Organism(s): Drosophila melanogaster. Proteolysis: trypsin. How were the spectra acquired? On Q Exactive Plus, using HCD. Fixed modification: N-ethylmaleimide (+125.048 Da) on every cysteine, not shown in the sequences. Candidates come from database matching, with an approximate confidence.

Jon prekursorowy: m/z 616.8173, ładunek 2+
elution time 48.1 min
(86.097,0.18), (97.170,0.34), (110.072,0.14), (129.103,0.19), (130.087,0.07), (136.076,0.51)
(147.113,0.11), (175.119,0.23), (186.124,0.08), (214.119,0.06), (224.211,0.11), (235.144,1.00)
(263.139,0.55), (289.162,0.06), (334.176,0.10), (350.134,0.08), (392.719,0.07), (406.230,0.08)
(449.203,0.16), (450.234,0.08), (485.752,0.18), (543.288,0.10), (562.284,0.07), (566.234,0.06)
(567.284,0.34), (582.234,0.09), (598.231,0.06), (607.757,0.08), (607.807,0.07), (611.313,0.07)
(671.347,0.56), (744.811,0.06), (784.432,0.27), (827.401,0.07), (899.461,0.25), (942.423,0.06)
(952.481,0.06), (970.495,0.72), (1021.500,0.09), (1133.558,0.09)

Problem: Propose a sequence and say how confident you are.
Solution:
* VYADIGAHGTTK	99%

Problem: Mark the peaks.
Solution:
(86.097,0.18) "imm L/I", (97.170,0.34) "?", (110.072,0.14) "imm H", (129.103,0.19) "y1-H2O", (130.087,0.07) "y1-NH3", (136.076,0.51) "imm Y"
(147.113,0.11) "y1", (175.119,0.23) "?", (186.124,0.08) "?", (214.119,0.06) "?", (224.211,0.11) "?", (235.144,1.00) "a2"
(263.139,0.55) "b2", (289.162,0.06) "?", (334.176,0.10) "b3", (350.134,0.08) "internal YAD", (392.719,0.07) "y8++", (406.230,0.08) "y4"
(449.203,0.16) "b4", (450.234,0.08) "y9++", (485.752,0.18) "y10++", (543.288,0.10) "y5", (562.284,0.07) "b5", (566.234,0.06) "?"
(567.284,0.34) "y11++", (582.234,0.09) "?", (598.231,0.06) "?", (607.757,0.08) "?", (607.807,0.07) "prec-H2O++", (611.313,0.07) "?"
(671.347,0.56) "y7", (744.811,0.06) "?", (784.432,0.27) "y8", (827.401,0.07) "b8", (899.461,0.25) "y9", (942.423,0.06) "?"
(952.481,0.06) "y10-H2O", (970.495,0.72) "y10", (1021.500,0.09) "?", (1133.558,0.09) "y11"